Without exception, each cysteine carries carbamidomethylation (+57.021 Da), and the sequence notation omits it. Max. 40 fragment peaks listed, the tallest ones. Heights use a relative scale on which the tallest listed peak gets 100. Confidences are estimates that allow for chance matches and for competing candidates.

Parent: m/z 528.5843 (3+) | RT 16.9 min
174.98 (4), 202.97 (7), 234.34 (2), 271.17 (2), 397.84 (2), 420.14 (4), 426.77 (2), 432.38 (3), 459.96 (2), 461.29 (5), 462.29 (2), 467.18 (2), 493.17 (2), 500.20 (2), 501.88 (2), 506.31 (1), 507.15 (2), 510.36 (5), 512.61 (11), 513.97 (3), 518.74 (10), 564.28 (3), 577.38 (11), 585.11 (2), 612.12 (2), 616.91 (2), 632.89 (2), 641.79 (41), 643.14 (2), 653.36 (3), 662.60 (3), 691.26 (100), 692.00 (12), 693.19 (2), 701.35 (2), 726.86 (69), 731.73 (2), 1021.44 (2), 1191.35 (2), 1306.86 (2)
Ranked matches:
* MAVEETGRGVYEDK	confident, 99%
Modifications: none
Elemental formula: C66H106N18O25S
Mass error: +0.9 ppm
Share of listed intensity explained: 75%
Bond coverage: 6 of 13
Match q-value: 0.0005
Protein's organism: Trichococcus patagoniensis
Precursor neutral mass: 1582.731 Da
Ion assignments:
691.26	y12^2
726.86	y13^2
641.79	y11^2
512.61	y9^2
577.38	y10^2
202.97	b2
461.29	y12^3
174.98	a2
653.36	y5
632.89	y11-H2O^2

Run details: Species of origin: Trichococcus patagoniensis. Conditions of this sample: strain: DSM 18806T; material: cells; treatment: growth at 30 °C; extract: French press lysate, in-gel tryptic digest; fraction: gel slice a. The digestion used trypsin. Acquisition details: instrument LTQ Orbitrap, fragmentation CID. Fragment m/z values are accurate only to about 0.5.